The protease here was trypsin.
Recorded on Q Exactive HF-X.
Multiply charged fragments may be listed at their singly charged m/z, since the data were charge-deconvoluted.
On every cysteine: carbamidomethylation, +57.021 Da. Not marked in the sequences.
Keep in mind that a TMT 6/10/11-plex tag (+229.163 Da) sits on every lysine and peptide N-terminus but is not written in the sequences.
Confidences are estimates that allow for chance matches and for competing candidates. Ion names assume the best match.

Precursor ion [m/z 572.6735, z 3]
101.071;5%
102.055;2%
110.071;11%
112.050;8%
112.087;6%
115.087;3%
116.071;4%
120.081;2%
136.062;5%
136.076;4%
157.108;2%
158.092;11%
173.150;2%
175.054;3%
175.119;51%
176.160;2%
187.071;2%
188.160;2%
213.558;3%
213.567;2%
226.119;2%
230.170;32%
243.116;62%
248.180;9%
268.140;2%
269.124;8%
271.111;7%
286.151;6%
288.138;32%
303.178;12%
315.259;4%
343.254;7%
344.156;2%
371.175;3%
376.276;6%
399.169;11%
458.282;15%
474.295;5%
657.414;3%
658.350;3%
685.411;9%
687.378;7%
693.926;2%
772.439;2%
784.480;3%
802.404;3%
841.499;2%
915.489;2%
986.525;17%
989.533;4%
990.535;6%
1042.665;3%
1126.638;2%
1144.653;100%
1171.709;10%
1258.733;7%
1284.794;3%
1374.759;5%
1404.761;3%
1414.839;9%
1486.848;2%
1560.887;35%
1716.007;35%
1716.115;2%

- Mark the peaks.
  175.119 y1+ +R, 303.178 y2+ +Q, 1258.733 y8+, 687.378 y9++ +D, 343.254 b1+ +I, 458.282 b2+ +D, 685.411 b4+ +IN, 1042.665 b5+ +K, 1171.709 b6+ +E, 1284.794 b7+ +I, 157.108 y1-H2O+, 158.092 y1-NH3+, 286.151 y2-NH3+, 315.259 a1+, 657.414 a4+, 1716.007 precursor+, 101.071 Imm-Q, 102.055 Imm-E, 112.087 Imm-R-NH3, 230.170 cleaved tag

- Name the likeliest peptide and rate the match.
  IDINKEIEQR
Confidence: 99%
Other contenders: none

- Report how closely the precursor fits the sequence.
  By calculation the m/z is 572.6734, which means an error of +0.2 ppm.

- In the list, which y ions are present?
  y1, y2, y8 and y9.